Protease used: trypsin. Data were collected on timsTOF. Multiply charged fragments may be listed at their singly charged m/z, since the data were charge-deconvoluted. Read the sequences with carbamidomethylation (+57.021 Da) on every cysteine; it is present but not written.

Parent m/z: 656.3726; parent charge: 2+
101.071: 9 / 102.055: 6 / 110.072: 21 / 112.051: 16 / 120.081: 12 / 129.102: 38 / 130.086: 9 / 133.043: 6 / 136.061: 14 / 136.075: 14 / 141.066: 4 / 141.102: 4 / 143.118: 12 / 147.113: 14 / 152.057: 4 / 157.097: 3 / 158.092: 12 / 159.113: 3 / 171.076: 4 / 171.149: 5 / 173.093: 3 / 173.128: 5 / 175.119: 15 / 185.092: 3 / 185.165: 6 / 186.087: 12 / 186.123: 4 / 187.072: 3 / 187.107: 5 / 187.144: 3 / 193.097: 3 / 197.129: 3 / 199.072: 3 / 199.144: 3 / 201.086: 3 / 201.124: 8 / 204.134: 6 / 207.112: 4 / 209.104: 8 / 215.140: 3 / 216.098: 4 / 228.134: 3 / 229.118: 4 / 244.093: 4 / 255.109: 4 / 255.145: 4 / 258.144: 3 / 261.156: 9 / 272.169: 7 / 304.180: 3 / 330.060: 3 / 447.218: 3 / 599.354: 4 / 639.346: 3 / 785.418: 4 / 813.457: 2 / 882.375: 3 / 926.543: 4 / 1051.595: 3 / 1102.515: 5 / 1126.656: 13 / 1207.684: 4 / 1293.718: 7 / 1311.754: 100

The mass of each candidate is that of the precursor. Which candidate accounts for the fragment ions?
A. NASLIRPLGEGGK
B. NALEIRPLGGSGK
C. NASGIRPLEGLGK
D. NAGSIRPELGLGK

Answer: A

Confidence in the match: almost certain
Annotation: 147.113 y1; 204.134 y2; 261.156 y3; 447.218 y5; 813.457 y8; 926.543 y9; 1126.656 y11; 599.354 y12++; 186.087 b2; 1051.595 b10; 129.102 y1-H2O; 130.086 y1-NH3; 186.123 y2-H2O; 187.107 y2-NH3; 639.346 y7-H2O; 255.109 b3-H2O; 158.092 a2; 244.093 internal GEG; 102.055 Imm-E